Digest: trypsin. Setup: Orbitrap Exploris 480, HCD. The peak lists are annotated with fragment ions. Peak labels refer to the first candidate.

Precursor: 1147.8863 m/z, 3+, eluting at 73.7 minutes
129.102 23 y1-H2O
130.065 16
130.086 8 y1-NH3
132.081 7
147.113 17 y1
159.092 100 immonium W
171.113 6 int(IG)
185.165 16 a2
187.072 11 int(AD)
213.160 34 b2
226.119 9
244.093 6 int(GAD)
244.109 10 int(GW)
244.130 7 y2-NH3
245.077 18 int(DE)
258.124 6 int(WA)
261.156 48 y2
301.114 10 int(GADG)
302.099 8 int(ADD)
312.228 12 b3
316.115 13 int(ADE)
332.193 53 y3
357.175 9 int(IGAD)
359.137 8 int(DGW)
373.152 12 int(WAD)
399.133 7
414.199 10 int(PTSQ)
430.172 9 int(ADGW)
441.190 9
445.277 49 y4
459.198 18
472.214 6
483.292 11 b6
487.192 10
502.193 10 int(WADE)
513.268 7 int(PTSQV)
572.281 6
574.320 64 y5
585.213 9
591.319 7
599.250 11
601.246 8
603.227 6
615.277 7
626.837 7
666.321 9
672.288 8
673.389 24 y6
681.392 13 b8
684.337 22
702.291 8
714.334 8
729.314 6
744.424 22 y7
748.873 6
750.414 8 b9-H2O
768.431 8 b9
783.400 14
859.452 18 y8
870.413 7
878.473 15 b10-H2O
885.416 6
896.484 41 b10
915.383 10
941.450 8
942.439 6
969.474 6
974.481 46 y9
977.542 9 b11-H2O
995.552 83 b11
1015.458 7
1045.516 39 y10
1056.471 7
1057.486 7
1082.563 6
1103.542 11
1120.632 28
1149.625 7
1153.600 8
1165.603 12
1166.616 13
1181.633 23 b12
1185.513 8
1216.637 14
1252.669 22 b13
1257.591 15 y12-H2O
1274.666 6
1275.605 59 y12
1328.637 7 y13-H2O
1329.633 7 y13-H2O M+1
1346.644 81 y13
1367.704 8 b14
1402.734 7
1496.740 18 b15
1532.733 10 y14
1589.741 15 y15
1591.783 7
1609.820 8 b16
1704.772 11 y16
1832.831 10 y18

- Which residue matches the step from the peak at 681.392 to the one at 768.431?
  The two peaks differ by 87.039; this matches serine (S), residue mass 87.032.

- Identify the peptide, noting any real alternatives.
  VLVGGGPTSQVWADEIGADGWAETADDAVELANK, probability 99%

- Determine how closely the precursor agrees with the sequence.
  Theoretical m/z = 1147.8863, thus error = 0.0 ppm.

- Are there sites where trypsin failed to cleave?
  No.

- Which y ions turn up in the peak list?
  y1, y2, y3, y4, y5, y6, y7, y8, y9, y10, y12, y13, y14, y15, y16 and y18.

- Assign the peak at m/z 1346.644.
  Ion y13 is the peak at m/z 1346.644: the last 13 residues (AETADDAVELANK), charge 1+.